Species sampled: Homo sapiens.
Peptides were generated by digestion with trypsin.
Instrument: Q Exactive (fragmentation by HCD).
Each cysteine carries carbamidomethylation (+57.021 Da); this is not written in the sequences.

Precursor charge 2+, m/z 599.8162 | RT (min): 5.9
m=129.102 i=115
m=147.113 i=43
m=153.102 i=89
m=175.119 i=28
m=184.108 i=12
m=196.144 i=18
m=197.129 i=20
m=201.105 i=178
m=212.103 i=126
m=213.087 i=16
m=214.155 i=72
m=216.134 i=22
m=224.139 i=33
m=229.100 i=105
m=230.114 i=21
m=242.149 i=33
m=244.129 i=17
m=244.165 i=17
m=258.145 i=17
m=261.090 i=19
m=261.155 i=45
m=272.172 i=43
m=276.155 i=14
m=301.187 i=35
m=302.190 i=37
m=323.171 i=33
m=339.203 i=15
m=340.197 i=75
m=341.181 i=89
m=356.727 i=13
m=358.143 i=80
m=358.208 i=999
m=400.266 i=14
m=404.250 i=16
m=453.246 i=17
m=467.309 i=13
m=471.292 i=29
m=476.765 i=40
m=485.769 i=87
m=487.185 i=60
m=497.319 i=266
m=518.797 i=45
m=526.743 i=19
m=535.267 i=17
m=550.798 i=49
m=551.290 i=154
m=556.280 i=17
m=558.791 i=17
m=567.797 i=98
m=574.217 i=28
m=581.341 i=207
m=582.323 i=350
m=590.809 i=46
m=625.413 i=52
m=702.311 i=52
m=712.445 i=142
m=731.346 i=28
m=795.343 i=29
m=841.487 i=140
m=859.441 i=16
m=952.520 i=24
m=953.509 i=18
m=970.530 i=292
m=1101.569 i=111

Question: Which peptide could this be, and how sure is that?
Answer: PMEESKPKPR
How sure: 0.99
Alternatives: n/a

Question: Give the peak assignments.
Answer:
970.530: y8+
497.319: y4+
201.105: a2+
551.290: y9++
712.445: y6+
841.487: y7+
1101.569: y9+
229.100: b2+
485.769: y8++
358.143: b3+
487.185: b4+
625.413: y5+
702.311: b6+
590.809: parent-H2O++
272.172: y2+
476.765: y8-H2O++
574.217: b5+
175.119: y1+
952.520: y8-H2O+
953.509: y8-NH3+
400.266: y3+
356.727: y6++

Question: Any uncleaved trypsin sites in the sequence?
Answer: No missed cleavages.

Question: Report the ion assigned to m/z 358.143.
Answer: The peak at m/z 358.143 belongs to b3+, i.e. the first 3 residues (PME), charge 1+.

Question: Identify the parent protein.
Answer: Troponin T, cardiac muscle (TNNT2, P45379), residues 69 to 78.

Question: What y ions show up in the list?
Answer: y1, y2, y3, y4, y5, y6, y7, y8 and y9.